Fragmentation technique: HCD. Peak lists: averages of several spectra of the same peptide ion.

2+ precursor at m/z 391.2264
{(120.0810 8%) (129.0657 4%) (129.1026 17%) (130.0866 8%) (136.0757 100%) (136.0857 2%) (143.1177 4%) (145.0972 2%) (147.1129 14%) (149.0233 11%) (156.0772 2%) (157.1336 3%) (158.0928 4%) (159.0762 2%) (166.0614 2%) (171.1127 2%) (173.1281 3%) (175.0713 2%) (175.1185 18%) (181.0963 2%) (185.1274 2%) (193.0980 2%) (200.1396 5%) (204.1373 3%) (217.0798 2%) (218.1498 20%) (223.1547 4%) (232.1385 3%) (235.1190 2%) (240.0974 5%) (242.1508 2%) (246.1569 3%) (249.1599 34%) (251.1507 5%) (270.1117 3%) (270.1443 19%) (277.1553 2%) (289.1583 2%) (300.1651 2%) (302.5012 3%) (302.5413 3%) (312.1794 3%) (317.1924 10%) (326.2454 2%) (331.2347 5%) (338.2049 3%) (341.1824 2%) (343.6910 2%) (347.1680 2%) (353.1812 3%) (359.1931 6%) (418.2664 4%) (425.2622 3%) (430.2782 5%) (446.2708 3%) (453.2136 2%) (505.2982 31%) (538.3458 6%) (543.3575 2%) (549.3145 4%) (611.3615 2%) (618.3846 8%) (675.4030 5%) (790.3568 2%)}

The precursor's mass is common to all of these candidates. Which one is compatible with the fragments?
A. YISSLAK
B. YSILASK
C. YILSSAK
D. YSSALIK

Answer: A

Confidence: 99%
Peak assignments: 129.10 y1-H2O, 130.09 y1-NH3, 136.08 imm. Y, 147.11 y1, 157.13 int. LA-CO, 175.07 int. SS, 185.13 int. LA, 200.14 y2-H2O, 218.15 y2, 249.16 a2, 277.16 b2, 331.23 y3, 359.19 int. SSLA, 418.27 y4, 505.30 y5, 618.38 y6